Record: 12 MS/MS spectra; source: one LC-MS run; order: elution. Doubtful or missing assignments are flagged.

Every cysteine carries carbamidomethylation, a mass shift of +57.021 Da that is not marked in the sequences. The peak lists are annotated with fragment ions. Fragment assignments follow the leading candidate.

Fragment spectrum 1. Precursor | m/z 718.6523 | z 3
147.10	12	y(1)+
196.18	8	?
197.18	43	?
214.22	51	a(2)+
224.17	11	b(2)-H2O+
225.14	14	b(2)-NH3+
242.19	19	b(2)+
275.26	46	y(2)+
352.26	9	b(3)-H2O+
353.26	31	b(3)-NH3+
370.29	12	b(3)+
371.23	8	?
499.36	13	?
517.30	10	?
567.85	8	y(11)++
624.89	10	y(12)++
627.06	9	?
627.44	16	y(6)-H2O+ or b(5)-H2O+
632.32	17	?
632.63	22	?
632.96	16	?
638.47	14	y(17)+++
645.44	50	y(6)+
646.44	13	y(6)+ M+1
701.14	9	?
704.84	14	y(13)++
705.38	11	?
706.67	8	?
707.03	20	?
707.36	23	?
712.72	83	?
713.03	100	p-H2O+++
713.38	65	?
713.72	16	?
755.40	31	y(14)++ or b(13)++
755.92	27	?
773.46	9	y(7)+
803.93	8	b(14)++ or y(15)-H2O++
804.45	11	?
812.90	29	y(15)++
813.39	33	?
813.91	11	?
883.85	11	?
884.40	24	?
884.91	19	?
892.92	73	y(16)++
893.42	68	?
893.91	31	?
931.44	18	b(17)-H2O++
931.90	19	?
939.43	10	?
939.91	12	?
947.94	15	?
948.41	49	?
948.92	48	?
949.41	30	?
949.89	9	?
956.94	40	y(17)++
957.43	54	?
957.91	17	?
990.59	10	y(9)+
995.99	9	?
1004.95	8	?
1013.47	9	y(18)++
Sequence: QIQCDTCNGSGCKPGTDKK
Confidence: 0.99
PTMs: only the fixed ones
Mass error: +2.4 ppm
Cleavages seen: 12 of 18
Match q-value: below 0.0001
From protein: Chaperone protein DnaJ (Nmar_0097, A9A136)
Neutral mass: 2152.935 Da
Order taken from the database: D5-T6, G9-S10, G11-C12, P14-D17

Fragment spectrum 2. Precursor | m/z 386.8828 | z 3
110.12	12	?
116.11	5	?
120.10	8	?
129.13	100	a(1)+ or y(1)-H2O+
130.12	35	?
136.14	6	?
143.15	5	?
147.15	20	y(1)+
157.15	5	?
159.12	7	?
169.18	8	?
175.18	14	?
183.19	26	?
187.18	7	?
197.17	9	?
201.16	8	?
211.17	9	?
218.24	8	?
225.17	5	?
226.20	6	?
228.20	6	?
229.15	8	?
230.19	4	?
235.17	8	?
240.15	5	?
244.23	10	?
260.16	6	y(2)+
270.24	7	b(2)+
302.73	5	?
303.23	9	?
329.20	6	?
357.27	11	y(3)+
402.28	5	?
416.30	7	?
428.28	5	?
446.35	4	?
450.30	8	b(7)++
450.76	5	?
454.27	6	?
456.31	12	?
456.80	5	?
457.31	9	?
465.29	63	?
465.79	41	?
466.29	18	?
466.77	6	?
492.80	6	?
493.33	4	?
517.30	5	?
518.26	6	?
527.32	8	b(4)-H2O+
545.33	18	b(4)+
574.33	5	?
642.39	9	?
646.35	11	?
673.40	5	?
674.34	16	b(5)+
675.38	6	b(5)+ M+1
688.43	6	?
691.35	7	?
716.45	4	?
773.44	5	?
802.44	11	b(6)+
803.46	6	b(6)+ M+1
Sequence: RLDCEKPLK
Confidence: 0.99
PTMs: only the fixed ones
Mass error: +3.4 ppm
Cleavages seen: 6 of 8
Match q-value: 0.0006
From protein: Peptidase (Nmar_0973, A9A3D7)
Neutral mass: 1157.627 Da
Order taken from the database: R1-L2, D3-C4

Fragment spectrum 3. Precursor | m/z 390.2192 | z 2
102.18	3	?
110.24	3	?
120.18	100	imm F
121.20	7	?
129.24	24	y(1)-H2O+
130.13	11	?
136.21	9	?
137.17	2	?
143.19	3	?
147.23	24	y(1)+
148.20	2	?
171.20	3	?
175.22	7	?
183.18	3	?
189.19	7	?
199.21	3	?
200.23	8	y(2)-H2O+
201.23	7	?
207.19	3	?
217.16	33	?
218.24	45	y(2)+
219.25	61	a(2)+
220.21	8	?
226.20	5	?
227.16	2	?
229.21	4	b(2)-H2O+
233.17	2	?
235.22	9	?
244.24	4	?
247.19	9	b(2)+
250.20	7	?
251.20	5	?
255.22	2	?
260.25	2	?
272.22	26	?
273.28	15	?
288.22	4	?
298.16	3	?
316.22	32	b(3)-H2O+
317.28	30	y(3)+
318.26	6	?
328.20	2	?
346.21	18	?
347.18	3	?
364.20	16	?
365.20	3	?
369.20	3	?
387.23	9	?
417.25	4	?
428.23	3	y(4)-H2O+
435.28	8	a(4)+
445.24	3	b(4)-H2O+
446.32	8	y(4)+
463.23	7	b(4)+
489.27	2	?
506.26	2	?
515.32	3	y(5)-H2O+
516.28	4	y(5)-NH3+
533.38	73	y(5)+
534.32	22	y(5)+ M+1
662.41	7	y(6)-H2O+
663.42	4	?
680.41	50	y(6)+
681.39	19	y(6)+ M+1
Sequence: VFSEVAK
Confidence: 0.99
PTMs: none
Mass error: +1.7 ppm
Cleavages seen: 6 of 6
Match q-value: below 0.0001
From protein: 2-isopropylmalate synthase (Nmar_1070, A9A4I8)
Neutral mass: 778.424 Da
Order taken from the database: none

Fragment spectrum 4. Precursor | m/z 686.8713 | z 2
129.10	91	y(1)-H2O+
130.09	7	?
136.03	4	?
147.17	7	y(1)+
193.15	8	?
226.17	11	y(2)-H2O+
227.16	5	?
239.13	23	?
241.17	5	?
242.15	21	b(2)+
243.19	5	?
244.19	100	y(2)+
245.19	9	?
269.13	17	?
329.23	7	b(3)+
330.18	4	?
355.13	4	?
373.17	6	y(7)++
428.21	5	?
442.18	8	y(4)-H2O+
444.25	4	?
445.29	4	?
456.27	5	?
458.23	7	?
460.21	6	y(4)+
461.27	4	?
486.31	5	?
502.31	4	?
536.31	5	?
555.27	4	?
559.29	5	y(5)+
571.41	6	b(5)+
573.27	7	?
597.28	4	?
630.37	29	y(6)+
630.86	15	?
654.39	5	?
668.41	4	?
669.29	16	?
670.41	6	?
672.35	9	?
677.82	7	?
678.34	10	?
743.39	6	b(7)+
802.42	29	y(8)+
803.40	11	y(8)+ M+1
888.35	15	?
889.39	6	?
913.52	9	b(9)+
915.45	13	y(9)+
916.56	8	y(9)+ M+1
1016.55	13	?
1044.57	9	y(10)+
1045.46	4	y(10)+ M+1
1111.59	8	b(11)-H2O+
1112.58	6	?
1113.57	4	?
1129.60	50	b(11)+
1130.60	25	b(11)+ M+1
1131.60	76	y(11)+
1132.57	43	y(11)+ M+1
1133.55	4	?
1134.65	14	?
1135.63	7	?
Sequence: IKSELGDAVTDPK
Confidence: 0.99
PTMs: none
Mass error: +2.5 ppm
Cleavages seen: 10 of 12
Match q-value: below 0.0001
From protein: Flavodoxin (Nmar_1356, A9A2L3)
Neutral mass: 1371.728 Da
Order taken from the database: I1-K2, T10-D11

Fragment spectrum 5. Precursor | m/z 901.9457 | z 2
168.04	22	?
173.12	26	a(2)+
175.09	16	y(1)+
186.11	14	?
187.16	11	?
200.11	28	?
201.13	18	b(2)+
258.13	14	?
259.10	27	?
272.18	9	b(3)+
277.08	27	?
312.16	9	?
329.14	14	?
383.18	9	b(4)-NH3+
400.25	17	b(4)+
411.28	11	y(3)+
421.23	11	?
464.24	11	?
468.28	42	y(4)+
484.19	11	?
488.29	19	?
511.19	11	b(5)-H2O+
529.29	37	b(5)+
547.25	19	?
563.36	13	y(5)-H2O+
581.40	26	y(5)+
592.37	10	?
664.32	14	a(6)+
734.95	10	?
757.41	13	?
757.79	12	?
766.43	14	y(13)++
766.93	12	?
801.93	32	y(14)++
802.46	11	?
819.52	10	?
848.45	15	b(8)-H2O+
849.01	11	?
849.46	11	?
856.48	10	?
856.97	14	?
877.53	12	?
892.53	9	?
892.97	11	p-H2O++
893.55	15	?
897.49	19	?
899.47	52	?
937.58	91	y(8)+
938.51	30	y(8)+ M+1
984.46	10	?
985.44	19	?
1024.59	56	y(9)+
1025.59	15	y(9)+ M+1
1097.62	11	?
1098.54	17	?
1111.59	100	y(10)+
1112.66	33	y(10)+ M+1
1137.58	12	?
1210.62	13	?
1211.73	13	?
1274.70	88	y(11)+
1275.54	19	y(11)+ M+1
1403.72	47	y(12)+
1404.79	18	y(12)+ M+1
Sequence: SIAQEYSSPCVIGHVR
Confidence: 0.99
PTMs: only the fixed ones
Mass error: -0.7 ppm
Cleavages seen: 11 of 15
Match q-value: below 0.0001
From protein: Amidophosphoribosyltransferase (purF, A9A5G6)
Neutral mass: 1801.877 Da
Order taken from the database: S1-I2, P9-V11, H14-V15

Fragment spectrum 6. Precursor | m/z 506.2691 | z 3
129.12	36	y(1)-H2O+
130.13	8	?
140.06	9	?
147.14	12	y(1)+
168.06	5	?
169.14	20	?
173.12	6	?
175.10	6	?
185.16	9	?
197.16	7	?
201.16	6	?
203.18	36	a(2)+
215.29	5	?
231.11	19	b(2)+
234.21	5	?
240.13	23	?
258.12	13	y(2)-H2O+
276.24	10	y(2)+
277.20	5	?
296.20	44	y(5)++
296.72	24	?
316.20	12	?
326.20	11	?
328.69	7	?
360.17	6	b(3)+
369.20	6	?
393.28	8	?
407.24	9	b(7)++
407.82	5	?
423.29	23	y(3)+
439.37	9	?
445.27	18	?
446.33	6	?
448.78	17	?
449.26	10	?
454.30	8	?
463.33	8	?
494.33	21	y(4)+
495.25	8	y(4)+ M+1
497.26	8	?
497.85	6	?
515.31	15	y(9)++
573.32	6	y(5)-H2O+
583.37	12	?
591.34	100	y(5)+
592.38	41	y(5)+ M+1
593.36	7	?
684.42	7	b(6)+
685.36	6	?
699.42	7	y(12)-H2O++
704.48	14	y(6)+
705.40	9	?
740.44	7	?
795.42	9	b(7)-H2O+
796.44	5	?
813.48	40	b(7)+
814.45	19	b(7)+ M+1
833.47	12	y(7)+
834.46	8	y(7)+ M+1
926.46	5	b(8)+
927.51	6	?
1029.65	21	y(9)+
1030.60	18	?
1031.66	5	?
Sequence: TEEKPVELPAFEK
Confidence: 0.99
PTMs: none
Mass error: +2.2 ppm
Cleavages seen: 10 of 12
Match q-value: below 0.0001
From protein: NADH dehydrogenase (Ubiquinone) 30 kDa subunit (Nmar_0278, A9A346)
Neutral mass: 1515.785 Da
Order taken from the database: T1-E2, P5-V6

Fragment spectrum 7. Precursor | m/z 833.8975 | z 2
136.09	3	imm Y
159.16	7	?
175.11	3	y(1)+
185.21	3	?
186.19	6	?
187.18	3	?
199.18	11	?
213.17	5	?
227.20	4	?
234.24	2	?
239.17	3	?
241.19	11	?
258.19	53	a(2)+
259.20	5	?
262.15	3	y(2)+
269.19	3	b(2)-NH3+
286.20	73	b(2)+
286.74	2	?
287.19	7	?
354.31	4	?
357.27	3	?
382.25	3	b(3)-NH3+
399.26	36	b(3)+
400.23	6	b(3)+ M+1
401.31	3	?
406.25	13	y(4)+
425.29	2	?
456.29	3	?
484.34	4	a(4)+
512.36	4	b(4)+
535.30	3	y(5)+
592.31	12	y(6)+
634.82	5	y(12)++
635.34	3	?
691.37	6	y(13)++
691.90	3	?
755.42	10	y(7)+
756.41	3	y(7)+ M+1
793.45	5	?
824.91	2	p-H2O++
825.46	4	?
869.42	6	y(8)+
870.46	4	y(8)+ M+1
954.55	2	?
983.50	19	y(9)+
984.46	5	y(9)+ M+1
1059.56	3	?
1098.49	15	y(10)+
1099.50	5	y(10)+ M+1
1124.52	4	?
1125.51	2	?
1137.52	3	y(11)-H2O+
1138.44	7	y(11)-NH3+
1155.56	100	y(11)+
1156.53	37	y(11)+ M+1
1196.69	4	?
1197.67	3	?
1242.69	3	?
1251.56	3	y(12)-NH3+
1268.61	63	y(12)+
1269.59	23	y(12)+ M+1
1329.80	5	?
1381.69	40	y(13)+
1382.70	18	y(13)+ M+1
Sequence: WVIIGDNNYGEGSSR
Confidence: 0.99
PTMs: none
Mass error: +3.4 ppm
Cleavages seen: 12 of 14
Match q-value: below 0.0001
From protein: Aconitate hydratase (Nmar_1482, A9A4S4)
Neutral mass: 1665.780 Da
Order taken from the database: W1-V2, G12-S13

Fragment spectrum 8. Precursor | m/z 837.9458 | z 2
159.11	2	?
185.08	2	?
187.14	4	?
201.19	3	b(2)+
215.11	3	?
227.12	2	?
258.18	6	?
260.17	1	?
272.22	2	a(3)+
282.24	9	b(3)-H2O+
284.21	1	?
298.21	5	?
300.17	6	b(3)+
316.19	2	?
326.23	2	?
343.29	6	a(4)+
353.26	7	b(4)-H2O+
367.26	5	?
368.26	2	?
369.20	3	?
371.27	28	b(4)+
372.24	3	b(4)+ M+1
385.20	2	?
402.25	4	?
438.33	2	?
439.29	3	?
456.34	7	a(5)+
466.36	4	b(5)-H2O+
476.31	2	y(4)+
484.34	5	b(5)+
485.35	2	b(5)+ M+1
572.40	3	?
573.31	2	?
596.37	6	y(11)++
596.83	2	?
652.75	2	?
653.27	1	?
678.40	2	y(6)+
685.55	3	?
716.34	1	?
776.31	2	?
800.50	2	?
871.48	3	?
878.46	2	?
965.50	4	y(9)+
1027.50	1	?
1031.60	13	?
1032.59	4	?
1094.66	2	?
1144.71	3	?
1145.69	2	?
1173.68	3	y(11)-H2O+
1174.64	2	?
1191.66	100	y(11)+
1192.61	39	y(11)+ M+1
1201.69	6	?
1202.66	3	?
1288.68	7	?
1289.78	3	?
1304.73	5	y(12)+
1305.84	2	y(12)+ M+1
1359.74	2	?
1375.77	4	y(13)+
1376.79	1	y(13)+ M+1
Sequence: LSVAIPESSLSDESLK
Confidence: 0.99
PTMs: none
Mass error: +2.8 ppm
Cleavages seen: 7 of 15
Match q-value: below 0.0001
From protein: RNA methyltransferase protein (Nmar_0810, A9A5J5)
Neutral mass: 1673.877 Da
Order taken from the database: L1-S2, P6-E7, S8-L10, S11-D12, E13-K16

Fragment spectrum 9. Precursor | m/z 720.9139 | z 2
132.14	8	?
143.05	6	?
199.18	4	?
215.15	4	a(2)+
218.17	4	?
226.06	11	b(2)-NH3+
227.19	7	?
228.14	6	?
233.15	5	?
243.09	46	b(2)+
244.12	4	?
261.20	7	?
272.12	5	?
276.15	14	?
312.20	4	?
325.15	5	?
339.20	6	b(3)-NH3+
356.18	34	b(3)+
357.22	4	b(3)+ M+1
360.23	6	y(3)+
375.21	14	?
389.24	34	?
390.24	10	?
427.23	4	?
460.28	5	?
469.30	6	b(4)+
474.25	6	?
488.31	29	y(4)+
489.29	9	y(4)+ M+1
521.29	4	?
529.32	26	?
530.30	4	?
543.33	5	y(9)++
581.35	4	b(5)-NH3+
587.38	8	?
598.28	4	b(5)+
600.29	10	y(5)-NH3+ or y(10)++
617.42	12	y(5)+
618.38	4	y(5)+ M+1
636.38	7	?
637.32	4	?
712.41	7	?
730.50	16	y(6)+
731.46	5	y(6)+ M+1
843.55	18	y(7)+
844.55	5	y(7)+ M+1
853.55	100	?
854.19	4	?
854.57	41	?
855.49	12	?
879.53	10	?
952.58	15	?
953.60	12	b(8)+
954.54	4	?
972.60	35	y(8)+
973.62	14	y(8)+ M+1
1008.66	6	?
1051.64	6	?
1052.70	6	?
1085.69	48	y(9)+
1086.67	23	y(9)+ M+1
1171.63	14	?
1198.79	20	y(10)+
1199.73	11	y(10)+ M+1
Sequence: NQILELLEQGKR
Confidence: 0.99
PTMs: none
Mass error: +2.5 ppm
Cleavages seen: 8 of 11
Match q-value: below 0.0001
From protein: Exosome complex component Rrp42 (rrp42, A9A5D0)
Neutral mass: 1439.813 Da
Order taken from the database: N1-Q2, G10-R12

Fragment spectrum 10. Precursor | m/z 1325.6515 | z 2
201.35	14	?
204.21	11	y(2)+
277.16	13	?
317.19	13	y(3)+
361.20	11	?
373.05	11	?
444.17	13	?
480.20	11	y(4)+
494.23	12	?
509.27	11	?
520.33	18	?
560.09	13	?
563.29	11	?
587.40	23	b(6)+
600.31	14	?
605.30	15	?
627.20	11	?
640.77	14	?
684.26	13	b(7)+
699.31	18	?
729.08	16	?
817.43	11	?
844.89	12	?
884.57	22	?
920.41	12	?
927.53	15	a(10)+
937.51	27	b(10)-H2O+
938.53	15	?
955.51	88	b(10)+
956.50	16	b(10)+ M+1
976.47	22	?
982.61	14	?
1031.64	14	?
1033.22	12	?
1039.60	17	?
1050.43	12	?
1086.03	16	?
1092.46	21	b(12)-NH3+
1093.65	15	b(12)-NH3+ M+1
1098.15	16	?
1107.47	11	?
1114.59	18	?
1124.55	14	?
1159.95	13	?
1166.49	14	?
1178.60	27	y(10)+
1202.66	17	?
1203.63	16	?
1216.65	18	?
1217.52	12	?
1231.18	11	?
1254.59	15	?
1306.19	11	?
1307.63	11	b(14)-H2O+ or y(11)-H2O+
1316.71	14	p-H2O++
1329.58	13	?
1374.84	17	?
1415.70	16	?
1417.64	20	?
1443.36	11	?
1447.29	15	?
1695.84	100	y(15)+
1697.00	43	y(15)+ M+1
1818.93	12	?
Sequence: TKGDANPASIPGTDFPITEEEYIGK
Confidence: 0.90
PTMs: none
Mass error: +2.8 ppm
Cleavages seen: 7 of 24
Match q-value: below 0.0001
From protein: Peptidase S26B, signal peptidase (Nmar_0208, A9A2X6)
Neutral mass: 2649.288 Da
Order taken from the database: T1-N6, A8-I10, P11-F15, P16-E21, G24-K25

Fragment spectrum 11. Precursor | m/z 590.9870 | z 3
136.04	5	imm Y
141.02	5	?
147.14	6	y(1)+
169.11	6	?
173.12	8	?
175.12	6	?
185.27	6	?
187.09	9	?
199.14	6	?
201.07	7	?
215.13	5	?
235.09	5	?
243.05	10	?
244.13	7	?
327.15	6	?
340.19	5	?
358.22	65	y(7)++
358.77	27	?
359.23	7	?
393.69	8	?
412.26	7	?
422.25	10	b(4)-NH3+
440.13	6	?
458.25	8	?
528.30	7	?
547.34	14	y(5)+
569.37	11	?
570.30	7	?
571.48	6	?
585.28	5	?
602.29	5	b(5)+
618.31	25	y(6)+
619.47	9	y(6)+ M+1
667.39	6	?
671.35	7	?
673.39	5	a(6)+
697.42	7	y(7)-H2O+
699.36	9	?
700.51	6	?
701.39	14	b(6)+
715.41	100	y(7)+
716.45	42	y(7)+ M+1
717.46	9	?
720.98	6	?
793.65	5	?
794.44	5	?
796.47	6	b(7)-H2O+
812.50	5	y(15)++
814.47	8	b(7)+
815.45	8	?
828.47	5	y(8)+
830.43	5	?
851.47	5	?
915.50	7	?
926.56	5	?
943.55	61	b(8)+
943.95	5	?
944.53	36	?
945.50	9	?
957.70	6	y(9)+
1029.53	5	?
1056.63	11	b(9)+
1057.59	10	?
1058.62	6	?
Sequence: FPHGYVLEIPAGTLEK
Confidence: 0.99
PTMs: none
Mass error: +2.2 ppm
Cleavages seen: 9 of 15
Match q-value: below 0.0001
From protein: NUDIX hydrolase (Nmar_1716, A9A2T5)
Neutral mass: 1769.939 Da
Order taken from the database: P2-Y5, G12-E15

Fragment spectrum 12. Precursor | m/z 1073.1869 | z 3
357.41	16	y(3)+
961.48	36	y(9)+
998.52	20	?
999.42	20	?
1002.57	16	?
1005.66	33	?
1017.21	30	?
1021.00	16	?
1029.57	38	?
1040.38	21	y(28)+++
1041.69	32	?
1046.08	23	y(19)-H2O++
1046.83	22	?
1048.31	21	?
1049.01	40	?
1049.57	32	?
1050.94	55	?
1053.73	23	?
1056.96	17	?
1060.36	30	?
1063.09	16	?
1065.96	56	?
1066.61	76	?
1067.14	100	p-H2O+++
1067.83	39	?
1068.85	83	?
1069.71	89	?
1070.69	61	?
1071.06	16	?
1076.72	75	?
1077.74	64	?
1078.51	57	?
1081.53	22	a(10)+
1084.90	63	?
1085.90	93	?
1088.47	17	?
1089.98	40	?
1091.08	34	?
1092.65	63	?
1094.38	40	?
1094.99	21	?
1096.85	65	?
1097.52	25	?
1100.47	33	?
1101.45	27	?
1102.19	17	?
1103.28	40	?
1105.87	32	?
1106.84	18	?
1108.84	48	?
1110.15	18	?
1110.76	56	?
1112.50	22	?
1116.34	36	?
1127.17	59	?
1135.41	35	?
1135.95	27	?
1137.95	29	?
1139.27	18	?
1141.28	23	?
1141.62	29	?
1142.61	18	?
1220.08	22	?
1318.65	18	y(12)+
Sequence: VYITIVAPDHNFDSDLVDEIGETDSDPIK
Confidence: 0.60
Neutral mass: 3216.539 Da

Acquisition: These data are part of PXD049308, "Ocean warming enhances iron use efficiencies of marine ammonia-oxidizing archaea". Organism(s): Nitrosopumilus maritimus SCM1. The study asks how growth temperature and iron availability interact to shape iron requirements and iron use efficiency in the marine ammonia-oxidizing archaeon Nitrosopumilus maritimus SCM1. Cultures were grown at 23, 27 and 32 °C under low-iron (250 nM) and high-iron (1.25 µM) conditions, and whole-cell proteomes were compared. The sample: strain: SCM1; material: whole cells; medium: trace metal clean medium with 1 mM ammonia. Proteolytic enzyme: trypsin. Data acquired on Orbitrap Fusion. Expect fragment mass errors of up to 0.5 m/z.